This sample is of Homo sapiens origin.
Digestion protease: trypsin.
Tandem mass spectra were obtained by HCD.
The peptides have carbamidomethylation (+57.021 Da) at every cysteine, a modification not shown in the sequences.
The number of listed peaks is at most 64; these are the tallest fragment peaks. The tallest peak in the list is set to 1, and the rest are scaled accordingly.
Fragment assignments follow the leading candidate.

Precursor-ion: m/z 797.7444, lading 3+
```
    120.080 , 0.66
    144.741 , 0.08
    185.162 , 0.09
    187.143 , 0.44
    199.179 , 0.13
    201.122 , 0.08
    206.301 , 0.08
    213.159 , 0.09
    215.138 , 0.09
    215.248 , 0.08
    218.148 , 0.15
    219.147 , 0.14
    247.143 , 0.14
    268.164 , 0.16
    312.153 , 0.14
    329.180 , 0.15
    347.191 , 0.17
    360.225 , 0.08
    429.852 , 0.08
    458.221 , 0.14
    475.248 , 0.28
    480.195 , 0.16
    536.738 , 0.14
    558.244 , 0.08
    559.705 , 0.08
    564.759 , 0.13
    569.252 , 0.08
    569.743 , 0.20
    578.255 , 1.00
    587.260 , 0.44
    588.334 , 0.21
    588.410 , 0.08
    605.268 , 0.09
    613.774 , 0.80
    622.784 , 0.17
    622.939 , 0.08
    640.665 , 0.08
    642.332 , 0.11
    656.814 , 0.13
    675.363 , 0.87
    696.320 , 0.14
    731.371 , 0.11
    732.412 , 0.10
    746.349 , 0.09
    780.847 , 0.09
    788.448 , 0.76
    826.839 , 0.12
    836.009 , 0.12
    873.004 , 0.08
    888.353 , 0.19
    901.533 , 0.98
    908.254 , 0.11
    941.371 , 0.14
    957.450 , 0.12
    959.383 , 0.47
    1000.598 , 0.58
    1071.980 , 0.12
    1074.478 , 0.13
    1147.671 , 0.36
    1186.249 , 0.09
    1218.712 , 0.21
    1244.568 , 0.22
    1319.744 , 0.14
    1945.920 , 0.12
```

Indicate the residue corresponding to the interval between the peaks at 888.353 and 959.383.
Gap of 71.030 observed, consistent with residue mass 71.037 for alanine (A).

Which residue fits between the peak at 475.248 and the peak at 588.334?
It works out to 113.086, which fits leucine or isoleucine (L/I) (residue mass 113.084).

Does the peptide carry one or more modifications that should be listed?
Yes. The peptide carries the following: acetylation on the N-terminus.

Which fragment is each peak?
218.148 y2 | 347.191 y3 | 475.248 y4 | 588.334 y5 | 675.363 y6 | 788.448 y7 | 901.533 y8 | 1000.598 y9 | 1147.671 y10 | 1218.712 y11 | 1319.744 y12 | 888.353 b7 | 959.383 b8 | 480.195 b8^2 | 536.738 b9^2 | 587.260 b10^2 | 1244.568 b11 | 622.784 b11^2 | 696.320 b12^2 | 201.122 y2-NH3 | 329.180 y3-H2O | 458.221 y4-NH3 | 941.371 b8-H2O | 578.255 b10-H2O^2 | 613.774 b11-H2O^2 | 185.162 int. VL-CO | 187.143 int. LT-CO | 213.159 int. VL | 215.138 int. LT | 219.147 int. FV-CO | 247.143 int. FV | 360.225 int. FVL | 120.080 imm(F)

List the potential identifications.
  (+42.01)-NNNEKDMALTAFVLISLQEAK | secure, 99%

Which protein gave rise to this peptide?
Complement C3 (C3, P01024), residues 1135 to 1155.

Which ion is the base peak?
m/z 578.255 is labelled b10-H2O^2, which refers to the first 10 residues (NNNEKDMALT), charge 2+ after loss of water.

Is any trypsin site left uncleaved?
1, namely after K5.

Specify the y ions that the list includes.
y2, y3, y4, y5, y6, y7, y8, y9, y10, y11 and y12.